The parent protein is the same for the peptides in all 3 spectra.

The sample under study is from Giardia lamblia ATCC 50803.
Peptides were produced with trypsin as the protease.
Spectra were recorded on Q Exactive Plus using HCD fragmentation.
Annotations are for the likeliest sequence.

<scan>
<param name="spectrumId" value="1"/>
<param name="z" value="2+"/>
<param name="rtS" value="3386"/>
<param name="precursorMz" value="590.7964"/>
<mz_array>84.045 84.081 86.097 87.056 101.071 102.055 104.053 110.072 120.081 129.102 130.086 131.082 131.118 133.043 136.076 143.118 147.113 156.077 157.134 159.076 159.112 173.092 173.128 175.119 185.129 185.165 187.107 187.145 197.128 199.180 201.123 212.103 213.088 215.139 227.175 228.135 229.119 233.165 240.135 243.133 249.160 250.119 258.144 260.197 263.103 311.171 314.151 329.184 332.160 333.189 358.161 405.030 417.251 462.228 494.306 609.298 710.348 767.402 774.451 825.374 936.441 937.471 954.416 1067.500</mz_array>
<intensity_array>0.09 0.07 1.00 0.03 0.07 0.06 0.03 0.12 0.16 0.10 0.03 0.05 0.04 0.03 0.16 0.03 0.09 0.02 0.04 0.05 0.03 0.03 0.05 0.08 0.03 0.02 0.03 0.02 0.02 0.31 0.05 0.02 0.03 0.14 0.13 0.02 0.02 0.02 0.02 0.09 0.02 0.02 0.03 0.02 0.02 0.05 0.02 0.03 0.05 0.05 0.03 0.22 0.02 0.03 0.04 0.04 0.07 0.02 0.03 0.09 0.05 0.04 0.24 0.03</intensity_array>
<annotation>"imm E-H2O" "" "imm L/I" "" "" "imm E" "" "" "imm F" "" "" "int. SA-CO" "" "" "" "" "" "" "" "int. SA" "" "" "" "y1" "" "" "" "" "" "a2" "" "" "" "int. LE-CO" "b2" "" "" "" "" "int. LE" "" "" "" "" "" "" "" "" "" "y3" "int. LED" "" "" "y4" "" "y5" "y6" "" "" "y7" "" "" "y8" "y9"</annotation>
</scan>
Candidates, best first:
  LLEDTFESAR | almost certain, 99%

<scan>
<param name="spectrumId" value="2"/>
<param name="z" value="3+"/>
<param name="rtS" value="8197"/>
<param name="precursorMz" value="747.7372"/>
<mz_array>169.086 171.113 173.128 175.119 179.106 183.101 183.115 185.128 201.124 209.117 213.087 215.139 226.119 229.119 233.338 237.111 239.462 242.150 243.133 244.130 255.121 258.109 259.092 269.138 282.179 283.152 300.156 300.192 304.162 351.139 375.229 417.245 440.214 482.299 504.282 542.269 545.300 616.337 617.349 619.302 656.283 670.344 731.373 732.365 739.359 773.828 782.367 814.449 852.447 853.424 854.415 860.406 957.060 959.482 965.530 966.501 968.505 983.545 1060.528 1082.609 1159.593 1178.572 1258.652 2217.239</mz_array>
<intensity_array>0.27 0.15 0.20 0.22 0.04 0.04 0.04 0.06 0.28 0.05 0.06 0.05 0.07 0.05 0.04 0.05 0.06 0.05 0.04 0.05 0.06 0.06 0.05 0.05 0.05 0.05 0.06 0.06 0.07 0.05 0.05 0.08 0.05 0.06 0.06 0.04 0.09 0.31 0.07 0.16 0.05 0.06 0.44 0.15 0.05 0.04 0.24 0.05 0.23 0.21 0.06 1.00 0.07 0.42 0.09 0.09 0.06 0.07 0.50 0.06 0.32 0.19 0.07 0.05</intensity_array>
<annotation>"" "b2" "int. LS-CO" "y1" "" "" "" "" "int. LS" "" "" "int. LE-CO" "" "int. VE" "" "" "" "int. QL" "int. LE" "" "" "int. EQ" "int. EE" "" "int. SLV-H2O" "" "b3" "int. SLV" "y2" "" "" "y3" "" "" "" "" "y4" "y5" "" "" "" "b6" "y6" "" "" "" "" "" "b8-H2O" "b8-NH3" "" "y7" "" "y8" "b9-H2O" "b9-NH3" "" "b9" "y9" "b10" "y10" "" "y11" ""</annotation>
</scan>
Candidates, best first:
  GLEEQLLSLVVTVEDAQLER | almost certain, 99%

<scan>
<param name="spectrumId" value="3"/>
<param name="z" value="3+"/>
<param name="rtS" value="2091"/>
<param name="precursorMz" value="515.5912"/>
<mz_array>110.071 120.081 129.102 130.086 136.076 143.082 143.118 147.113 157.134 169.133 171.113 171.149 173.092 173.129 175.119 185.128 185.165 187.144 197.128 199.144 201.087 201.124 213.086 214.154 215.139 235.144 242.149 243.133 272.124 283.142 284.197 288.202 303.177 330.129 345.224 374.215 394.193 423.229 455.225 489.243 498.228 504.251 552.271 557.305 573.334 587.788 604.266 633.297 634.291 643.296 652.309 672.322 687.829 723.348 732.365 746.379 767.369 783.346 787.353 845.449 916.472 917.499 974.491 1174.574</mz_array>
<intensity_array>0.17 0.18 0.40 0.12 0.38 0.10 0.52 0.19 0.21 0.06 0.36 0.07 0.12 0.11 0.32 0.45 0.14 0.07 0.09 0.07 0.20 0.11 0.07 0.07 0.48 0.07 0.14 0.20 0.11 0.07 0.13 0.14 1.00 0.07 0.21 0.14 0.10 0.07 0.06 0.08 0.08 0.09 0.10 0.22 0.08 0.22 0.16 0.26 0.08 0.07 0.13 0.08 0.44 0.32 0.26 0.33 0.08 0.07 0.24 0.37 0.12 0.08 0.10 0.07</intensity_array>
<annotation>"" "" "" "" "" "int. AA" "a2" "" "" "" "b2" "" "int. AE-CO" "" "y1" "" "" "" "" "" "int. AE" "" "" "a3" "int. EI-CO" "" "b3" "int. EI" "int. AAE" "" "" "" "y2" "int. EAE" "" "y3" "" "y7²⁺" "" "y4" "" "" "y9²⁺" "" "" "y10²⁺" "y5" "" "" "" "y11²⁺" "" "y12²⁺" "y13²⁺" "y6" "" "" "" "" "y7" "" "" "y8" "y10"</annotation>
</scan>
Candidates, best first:
  VAAEAEEIKDDAQR | almost certain, 99%

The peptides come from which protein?
IAD-5 dynein heavy chain (GL50803_00111950, A0A644F9X9, Giardia intestinalis).